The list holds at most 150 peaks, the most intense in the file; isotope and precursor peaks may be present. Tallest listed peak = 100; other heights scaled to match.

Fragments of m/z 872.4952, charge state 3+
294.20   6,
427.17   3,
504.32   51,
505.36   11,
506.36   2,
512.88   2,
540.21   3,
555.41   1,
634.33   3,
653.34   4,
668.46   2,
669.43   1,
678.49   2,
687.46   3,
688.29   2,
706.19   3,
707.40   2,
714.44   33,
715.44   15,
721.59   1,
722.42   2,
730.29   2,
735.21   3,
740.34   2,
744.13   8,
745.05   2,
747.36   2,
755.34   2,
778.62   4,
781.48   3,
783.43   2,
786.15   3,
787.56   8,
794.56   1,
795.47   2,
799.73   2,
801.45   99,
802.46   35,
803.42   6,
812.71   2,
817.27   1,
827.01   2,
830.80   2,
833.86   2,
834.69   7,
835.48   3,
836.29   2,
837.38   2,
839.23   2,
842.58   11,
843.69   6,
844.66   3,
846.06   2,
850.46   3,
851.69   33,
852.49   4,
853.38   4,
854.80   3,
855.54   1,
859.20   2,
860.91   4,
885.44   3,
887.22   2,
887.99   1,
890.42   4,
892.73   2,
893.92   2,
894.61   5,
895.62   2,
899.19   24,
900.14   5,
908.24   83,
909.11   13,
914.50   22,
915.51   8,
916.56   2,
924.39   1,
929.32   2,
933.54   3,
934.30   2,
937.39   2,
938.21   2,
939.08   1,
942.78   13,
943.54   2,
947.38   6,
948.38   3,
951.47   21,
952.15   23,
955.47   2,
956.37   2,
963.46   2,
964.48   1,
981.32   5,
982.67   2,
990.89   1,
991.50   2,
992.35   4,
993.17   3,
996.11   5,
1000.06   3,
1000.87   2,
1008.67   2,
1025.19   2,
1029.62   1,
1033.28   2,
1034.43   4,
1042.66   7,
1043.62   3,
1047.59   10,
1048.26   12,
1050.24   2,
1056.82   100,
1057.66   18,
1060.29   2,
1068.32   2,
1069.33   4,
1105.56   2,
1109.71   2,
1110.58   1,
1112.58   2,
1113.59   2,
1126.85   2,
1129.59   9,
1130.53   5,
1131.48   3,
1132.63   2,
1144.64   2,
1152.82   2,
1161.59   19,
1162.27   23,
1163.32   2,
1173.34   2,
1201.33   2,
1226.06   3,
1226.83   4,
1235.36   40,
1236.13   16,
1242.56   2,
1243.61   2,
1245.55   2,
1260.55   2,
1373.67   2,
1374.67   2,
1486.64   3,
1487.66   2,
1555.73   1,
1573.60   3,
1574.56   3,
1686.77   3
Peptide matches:
1. SLYDGGIKLPTDILSQISPIPLFK: high, 99%
Molecular formula: C123H199N27O35 | Theoretical neutral mass: 2614.4622 Da | Explained intensity: 64% | Bond coverage: 11 of 23 | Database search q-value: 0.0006
Marked peaks: y2 = 294.20, y4 = 504.32, y4 M+1 = 505.36, b13++ = 687.46, y6 = 714.44, y6 M+1 = 715.44, b15++ = 787.56, y7 = 801.45, y7 M+1 = 802.46, b16-H2O++ = 842.58, b16++ = 851.69, b17-H2O++ = 899.19, b17++ = 908.24, y8 = 914.50, y8 M+1 = 915.51, b18-H2O++ or b18-NH3++ = 942.78, b18++ = 951.47, b19++ = 1000.06, y9 = 1042.66, y9 M+1 = 1043.62, b20-H2O++ = 1047.59, b20-NH3++ = 1048.26, b20++ = 1056.82, y20++ = 1069.33, y10 = 1129.59, y10 M+1 = 1130.53, b22++ = 1161.59, b23++ = 1235.36, b13 = 1373.67, b13 M+1 = 1374.67

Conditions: Sample species: Lathyrus oleraceus. Sample details: strain: k-3358 (low responsive); material: root; treatment: Rhizobium leguminosarum bv. viciae RCAM 1026 + arbuscular mycorrhizal fungi; time: 4 weeks growth; medium: non-sterile soil. Proteins were digested with trypsin. These are CID spectra acquired on LTQ Orbitrap. Fragment masses are of low resolution, good to about 0.5 m/z.